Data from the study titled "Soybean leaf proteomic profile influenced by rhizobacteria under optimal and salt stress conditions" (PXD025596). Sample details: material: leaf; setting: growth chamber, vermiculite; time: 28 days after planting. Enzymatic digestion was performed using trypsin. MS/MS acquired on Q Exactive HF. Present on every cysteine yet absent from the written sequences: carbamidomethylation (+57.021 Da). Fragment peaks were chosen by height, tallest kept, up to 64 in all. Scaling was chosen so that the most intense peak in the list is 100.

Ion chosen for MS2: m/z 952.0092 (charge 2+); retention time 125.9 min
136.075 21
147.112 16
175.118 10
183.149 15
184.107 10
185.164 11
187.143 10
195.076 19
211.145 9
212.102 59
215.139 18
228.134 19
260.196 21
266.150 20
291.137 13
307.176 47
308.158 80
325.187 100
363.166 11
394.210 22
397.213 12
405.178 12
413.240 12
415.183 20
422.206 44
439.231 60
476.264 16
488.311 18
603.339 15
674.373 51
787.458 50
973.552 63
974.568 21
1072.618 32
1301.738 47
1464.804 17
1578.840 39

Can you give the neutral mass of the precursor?
By the relation M = (m/z − 1.00728) × 2, M is 1902.004 Da.

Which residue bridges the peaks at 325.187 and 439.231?
The residue mass of asparagine (N) is 114.043, which matches the gap of 114.044.

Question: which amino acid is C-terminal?
K (lysine).

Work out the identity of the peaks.
y(1)+ at 147.112 | y(2)+ at 260.196 | y(4)+ at 488.311 | y(5)+ at 603.339 | y(6)+ at 674.373 | y(7)+ at 787.458 | y(9)+ at 973.552 | y(10)+ at 1072.618 | y(12)+ at 1301.738 | y(13)+ at 1464.804 | y(14)+ at 1578.840 | b(2)+ at 212.102 | b(3)+ at 325.187 | b(4)+ at 439.231 | b(2)-NH3+ at 195.076 | b(3)-H2O+ at 307.176 | b(3)-NH3+ at 308.158 | b(4)-NH3+ at 422.206 | a(2)+ at 184.107 | internal-PL-CO at 183.149 | internal-PL at 211.145 | internal-LN at 228.134 | internal-LADD at 415.183 | imm Y at 136.075

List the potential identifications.
NPLNYTQVSVLADDILK
Confidence in the match: firm

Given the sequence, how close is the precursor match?
The computed m/z is 952.0122; the error is therefore -3.1 ppm.

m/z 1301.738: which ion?
m/z 1301.738 corresponds to y(12)+, i.e. the last 12 residues (TQVSVLADDILK), charge 1+.

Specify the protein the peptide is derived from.
ATP synthase subunit gamma (LOC100813657, I1KD09), residues 174 to 190 (shared; other genes: 3).

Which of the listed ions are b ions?
b2, b3 and b4.